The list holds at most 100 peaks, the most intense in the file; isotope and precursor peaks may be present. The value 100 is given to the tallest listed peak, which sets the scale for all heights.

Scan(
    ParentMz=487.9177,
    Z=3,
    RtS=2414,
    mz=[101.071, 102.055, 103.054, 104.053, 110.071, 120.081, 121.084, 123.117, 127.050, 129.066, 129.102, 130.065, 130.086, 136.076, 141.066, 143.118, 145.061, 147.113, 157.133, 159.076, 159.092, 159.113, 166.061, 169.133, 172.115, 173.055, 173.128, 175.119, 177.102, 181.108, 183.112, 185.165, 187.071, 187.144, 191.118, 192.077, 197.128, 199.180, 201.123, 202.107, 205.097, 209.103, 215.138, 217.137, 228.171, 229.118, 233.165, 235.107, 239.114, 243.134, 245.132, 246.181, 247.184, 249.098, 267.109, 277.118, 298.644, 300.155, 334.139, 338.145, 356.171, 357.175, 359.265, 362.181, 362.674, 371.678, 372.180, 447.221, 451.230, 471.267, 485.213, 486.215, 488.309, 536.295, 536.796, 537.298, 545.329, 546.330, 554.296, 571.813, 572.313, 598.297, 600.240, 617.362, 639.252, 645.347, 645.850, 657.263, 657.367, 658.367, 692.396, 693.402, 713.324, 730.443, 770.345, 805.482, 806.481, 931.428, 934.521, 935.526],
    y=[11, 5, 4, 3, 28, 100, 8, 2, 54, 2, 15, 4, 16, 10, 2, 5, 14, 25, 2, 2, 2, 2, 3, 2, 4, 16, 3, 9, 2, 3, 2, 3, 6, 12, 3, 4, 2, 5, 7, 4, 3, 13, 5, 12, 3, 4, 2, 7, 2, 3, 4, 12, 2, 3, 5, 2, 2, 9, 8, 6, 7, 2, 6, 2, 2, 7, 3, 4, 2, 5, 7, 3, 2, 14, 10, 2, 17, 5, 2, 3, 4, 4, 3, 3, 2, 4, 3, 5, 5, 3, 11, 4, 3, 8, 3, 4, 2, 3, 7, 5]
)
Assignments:
y(1) +K 147.113
y(2) +V 246.181
y(3) +L 359.265
y(5) +GE 545.329
y(6) +F 692.396
y(7) +I 805.482
y(8) +E 934.521
y(9)++ +H 536.295
y(10)++ +A 571.813
y(11)++ +F 645.347
b(2) +GD 173.055
b(6) 657.263
b(7) +I 770.345
y(1)-H2O 129.102
y(1)-NH3 130.086
y(2)-H2O 228.171
b(6)-H2O 639.252
a(2) 145.061
GE-CO internal 159.076
FG-CO internal 177.102
AH-CO internal 181.108
GE internal 187.071
FG internal 205.097
AH internal 209.103
EI-CO internal 215.138
HE-CO internal 239.114
EI internal 243.134
HE-H2O internal 249.098
HE internal 267.109
GEL internal 300.155
DFA internal 334.139
AHE internal 338.145
FAH internal 356.171
EIFG internal 447.221
AHEI internal 451.230
FAHE internal 485.213
E immonium 102.055
H immonium 110.071
F immonium 120.081
F immonium M+1 121.084
y(2) M+1 247.184
FAH internal M+1 357.175
FAHE internal M+1 486.215
y(9)++ M+1 536.796
y(9)++ M+2 537.298
y(5) M+1 546.330
y(10)++ M+1 572.313
y(11)++ M+1 645.850
y(6) M+1 693.402
y(7) M+1 806.481
y(8) M+1 935.526
Leading candidate: GDFAHEIFGELVK - 99%
PTMs: none
Molecular formula: C68H100N16O20
Theoretical neutral mass: 1460.7300 Da
Bonds covered: 10 of 12
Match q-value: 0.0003

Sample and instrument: Proteolysis: trypsin. Spectra from Q Exactive, fragmentation method HCD.